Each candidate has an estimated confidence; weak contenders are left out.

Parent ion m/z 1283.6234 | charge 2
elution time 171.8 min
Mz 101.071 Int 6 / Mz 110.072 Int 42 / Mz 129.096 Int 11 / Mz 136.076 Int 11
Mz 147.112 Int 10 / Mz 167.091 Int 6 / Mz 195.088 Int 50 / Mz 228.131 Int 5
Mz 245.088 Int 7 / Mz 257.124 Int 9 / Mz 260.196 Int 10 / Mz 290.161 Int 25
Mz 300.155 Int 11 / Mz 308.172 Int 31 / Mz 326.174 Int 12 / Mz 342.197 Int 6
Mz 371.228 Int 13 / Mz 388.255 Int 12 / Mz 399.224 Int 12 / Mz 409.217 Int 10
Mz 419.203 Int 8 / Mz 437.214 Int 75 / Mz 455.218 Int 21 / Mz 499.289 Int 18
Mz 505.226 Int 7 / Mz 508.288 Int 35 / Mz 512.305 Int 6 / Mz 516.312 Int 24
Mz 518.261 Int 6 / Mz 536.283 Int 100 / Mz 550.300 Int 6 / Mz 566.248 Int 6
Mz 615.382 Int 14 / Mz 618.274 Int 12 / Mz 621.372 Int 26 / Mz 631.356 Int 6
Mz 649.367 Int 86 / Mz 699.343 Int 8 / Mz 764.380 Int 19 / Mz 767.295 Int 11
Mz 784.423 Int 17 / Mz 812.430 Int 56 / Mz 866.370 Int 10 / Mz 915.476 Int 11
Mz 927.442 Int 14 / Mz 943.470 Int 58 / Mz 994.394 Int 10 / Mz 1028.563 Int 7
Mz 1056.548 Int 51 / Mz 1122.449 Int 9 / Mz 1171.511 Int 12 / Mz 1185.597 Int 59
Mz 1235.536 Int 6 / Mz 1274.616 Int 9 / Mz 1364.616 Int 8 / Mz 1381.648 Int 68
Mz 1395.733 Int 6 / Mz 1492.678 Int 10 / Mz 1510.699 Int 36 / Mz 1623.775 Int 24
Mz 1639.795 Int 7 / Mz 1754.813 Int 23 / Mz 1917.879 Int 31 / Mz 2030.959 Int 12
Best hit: HGLEVIYMIEPIDEYC[+45.9877]VQQLK
Confidence: 99%
Lower-ranked matches: n/a
Mods: methylthio (MMTS) blocking on C16
Formula: C115H180N26O34S3
Calculated mass: 2565.2317 Da
Error: +0.2 ppm
Share of listed intensity explained: 88%
Cleavages seen: 17 of 20
From protein: Heat shock protein HSP 90-alpha (HSP90AA1, P11501)
Position in protein: 510-530
Taxon: Gallus gallus
Precursor neutral mass: 2565.232 Da
Residues the ladder does not order: H1-G2, P11-I12, D13-E14
Assigned peaks: 147.112 y1 | 260.196 y2 | 388.255 y3 | 516.312 y4 | 615.382 y5 | 764.380 y6 | 927.442 y7 | 1171.511 y9 | 1381.648 y11 | 1510.699 y12 | 1623.775 y13 | 1754.813 y14 | 1917.879 y15 | 2030.959 y16 | 195.088 b2 | 308.172 b3 | 437.214 b4 | 536.283 b5 | 649.367 b6 | 812.430 b7 | 943.470 b8 | 1056.548 b9 | 1185.597 b10 | 1395.733 b12 | 1639.795 b14 | 371.228 y3-NH3 | 499.289 y4-NH3 | 1364.616 y11-NH3 | 1492.678 y12-H2O | 290.161 b3-H2O | 419.203 b4-H2O | 631.356 b6-H2O | 167.091 a2 | 409.217 a4 | 508.288 a5 | 621.372 a6 | 915.476 a8 | 1028.563 a9 | 1274.616 prec-H2O(2+) | 257.124 internal-QQ | 300.155 internal-GLE | 399.224 internal-GLEV | 618.274 internal-PIDEY | 101.071 immonium Q | 110.072 immonium H | 136.076 immonium Y

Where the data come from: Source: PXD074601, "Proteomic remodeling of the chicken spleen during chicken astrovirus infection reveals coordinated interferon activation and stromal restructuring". Origin (species): Gallus gallus. Spleen homogenized in SDS buffer, FASP digestion with trypsin/LysC after TCEP reduction and MMTS alkylation; nanoAcquity UPLC RP-18 160 min gradient, Q Exactive, data-dependent top-12 MS/MS, label-free quantification. Conditions of this sample: strain: specific-pathogen-free White Leghorn; material: spleen; time: 4 days post-infection. Proteolysis was carried out with trypsin. Acquired on Q Exactive.